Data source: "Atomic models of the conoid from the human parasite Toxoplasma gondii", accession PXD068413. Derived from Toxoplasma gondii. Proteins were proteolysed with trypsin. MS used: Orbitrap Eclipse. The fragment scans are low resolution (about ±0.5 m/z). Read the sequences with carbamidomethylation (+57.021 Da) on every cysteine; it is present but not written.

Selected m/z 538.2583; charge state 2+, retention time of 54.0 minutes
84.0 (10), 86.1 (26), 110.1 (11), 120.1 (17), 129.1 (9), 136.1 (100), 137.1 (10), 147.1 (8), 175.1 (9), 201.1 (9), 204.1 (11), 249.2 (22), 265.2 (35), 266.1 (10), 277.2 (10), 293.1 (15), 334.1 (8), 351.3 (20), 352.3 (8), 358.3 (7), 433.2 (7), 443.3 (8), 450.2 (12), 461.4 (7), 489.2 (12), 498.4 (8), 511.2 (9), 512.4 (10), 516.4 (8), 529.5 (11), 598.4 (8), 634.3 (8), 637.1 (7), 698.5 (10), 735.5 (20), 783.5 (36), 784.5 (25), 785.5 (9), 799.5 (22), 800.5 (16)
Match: YEGEFVFGK
Match confidence: very high
Calculated monoisotopic mass: 1074.5022 Da; Precursor error: -0.2 ppm; Matched intensity: 32%; Cleavages seen: 5 of 8; Organism: Toxoplasma gondii; Measured neutral mass: 1074.502 Da
Explained peaks: 120.1 = imm. F, 129.1 = y1-H2O+, 147.1 = y1+, 204.1 = y2+, 265.2 = a2+, 293.1 = b2+, 334.1 = y3-NH3+, 351.3 = y3+, 433.2 = y4-NH3+, 450.2 = y4+, 461.4 = b4-H2O+, 529.5 = precursor-H2O++, 783.5 = y7+